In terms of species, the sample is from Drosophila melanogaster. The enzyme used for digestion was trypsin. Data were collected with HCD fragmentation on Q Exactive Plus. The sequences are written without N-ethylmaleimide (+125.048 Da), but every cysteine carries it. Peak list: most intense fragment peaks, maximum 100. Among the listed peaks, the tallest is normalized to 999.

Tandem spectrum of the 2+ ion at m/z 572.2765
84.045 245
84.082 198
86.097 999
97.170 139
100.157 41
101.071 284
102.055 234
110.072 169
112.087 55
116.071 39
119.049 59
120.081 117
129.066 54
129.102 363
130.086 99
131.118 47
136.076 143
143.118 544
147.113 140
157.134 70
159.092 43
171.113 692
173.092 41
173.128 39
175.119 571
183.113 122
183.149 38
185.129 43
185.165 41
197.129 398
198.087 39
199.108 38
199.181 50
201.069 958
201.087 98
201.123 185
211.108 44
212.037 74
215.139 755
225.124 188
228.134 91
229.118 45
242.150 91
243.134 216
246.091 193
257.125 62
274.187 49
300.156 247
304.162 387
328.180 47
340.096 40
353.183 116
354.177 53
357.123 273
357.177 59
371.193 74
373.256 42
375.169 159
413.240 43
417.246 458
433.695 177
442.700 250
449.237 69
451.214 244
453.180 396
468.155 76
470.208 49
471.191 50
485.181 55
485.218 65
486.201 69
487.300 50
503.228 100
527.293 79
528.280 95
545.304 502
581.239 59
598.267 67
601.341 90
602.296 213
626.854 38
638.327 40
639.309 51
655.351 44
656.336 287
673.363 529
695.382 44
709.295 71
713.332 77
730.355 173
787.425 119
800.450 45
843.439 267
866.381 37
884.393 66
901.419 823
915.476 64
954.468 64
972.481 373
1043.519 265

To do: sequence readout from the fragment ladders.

Taking the precursor at m/z 572.2765 with its charge of 2+, we get a neutral mass of 1142.538 Da.

Start at 19.018 (water plus a proton) and follow the y series from the C-terminus:
y1 175.119: +156.101 = R
y2 304.162: +129.043 = E
y3 417.246: +113.084 = L/I
y4 545.304: +128.058 = Q
y5 673.363: +128.059 = Q
y6 901.419: +228.056 = C(+125.05)
Last y ion to whole peptide (MH+): 242.13 = a gap (could be E + L/I, or K + N, in either order)

The b-ion series, read from the N-terminus, with a start of 1.007 (one proton):
b2 243.134: +242.127 = a gap (could be E + L/I, or K + N, in either order)
b3 471.191: +228.057 = C(+125.05)

Putting the steps together: (242.127 Da)CQQLER. This is not a full sequence. Read L as L or I.

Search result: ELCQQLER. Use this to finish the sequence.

EL weighs 242.127, for the gap of 242.127.
Whole peptide: calculated 1142.539 Da, measured 1142.538.

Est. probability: 99%
Peak annotations:
86.10  L/I immonium
901.42  y6
215.14  a2
175.12  y1
673.36  y5
545.30  y4
417.25  y3
453.18  b3-H2O
304.16  y2
656.34  y5-NH3
101.07  Q immonium
357.12  int(CQ)
442.70  y6-NH3++
84.05  E-H2O immonium
451.21  y6++
102.06  a1
243.13  b2
225.12  b2-H2O
353.18  int(QLE-H2O)
528.28  y4-NH3
242.15  int(QL)
527.29  y4-H2O
371.19  int(QLE)
709.30  b5-H2O
598.27  int(LCQQ)
884.39  y6-NH3
257.13  int(QQ)
581.24  b4-H2O
112.09  R-NH3 immonium
485.18  int(CQQ)
471.19  b3
470.21  int(LCQ)
328.18  y5-H2O++
655.35  y5-H2O